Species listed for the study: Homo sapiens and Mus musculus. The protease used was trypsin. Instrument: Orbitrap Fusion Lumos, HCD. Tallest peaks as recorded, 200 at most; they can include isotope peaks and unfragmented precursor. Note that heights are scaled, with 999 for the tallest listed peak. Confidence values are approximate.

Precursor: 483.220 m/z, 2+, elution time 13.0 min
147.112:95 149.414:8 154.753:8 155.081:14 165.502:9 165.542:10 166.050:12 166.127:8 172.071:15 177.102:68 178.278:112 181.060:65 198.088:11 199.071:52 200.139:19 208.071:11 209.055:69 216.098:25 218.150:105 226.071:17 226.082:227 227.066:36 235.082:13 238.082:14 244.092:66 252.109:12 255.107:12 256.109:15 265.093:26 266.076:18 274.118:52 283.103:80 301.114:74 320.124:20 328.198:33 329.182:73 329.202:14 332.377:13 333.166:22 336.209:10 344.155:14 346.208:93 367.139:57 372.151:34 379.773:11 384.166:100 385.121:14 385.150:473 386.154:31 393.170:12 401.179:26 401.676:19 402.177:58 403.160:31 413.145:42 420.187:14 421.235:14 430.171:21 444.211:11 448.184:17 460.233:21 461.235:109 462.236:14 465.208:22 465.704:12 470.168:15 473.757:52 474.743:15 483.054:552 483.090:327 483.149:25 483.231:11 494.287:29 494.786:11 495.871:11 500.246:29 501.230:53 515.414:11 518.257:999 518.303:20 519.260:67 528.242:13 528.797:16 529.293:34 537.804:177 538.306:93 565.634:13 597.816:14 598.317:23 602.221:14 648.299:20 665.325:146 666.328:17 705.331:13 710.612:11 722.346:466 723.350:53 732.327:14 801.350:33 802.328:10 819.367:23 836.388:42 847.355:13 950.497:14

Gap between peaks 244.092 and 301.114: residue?
Spacing 57.022 -> glycine (G), residue mass 57.021.

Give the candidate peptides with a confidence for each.
ENGFGDQAK
Conf.: 0.99
Other possibilities: -

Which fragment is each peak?
147.112 y1, 172.071 internal-NG, 200.139 y2-H2O, 216.098 a2, 218.150 y2, 226.082 b2-H2O, 227.066 b2-NH3, 244.092 b2, 283.103 b3-H2O, 301.114 b3, 320.124 internal-FGD, 328.198 y3-H2O, 329.182 y3-NH3, 329.202 y3-H2O M+1, 333.166 y6(2+), 346.208 y3, 372.151 internal-GDQA, 420.187 a4, 430.171 b4-H2O, 444.211 y4-NH3, 448.184 b4, 461.235 y4, 462.236 y4 M+1, 500.246 y5-H2O, 501.230 y5-NH3, 518.257 y5, 519.260 y5 M+1, 602.221 b6-H2O, 648.299 y6-NH3, 665.325 y6, 666.328 y6 M+1, 722.346 y7, 723.350 y7 M+1, 819.367 y8-NH3, 836.388 y8

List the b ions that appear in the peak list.
b2, b3 and b4.

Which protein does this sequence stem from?
Ubiquitin carboxyl-terminal hydrolase 53 (USP53, Q70EK8, Homo sapiens), residues 393 to 401.

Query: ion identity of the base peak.
m/z 518.257 corresponds to y5, i.e. the last 5 residues (GDQAK), charge 1+.